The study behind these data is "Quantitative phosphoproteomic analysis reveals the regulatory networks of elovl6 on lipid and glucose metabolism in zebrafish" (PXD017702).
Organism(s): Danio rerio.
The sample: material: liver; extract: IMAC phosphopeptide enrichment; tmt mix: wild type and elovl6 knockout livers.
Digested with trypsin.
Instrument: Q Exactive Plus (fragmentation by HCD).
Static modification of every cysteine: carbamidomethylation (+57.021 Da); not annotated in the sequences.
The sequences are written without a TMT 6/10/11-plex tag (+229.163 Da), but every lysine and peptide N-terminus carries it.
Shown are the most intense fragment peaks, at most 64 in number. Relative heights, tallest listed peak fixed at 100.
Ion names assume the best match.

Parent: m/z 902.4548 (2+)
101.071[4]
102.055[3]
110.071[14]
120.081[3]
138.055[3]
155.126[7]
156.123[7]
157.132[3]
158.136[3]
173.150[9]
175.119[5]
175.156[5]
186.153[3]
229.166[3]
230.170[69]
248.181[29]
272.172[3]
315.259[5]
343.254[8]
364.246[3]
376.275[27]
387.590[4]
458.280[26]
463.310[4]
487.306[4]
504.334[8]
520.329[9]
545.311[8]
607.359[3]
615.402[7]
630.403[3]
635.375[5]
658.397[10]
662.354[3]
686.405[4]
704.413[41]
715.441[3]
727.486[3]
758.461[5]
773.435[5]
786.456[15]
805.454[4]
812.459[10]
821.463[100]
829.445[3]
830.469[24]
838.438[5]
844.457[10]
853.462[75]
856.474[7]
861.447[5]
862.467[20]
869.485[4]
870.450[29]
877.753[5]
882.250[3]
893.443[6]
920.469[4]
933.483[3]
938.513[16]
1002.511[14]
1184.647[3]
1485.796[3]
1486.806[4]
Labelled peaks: 376.275: y1 +K | 463.310: y2 +S | 520.329: y3 +G | 607.359: y4 +S | 704.413: y5 +P | 343.254: b1 +L | 458.280: b2 +D | 545.311: b3 +S | 658.397: b4 +L | 786.456: b5 +Q | 933.483: b6 +M[Oxidation] | 686.405: y5-H2O | 773.435: y6-H3PO4 | 920.469: y7-H3PO4 | 1002.511: b7-H3PO4 | 315.259: a1 | 630.403: a4 | 758.461: a5 | 853.462: precursor-H3PO4++ | 870.450: precursor-CH4SO++ | 893.443: precursor-H2O++ | 101.071: Q immonium | 230.170: tag ion
Peptide candidates: {"LDSLQM[Oxidation]S[Phospho]PSGSK": "99%"}
Theoretical neutral mass: 1802.8891 Da
Matched intensity: 51%
Bond coverage: 11 of 11
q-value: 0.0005
Protein: Hepatocyte nuclear factor 1-beta-A (hnf1ba, A1L1N5)
Protein's organism: Danio rerio
Precursor neutral mass: 1802.895 Da
Order not fixed by the main ion series: none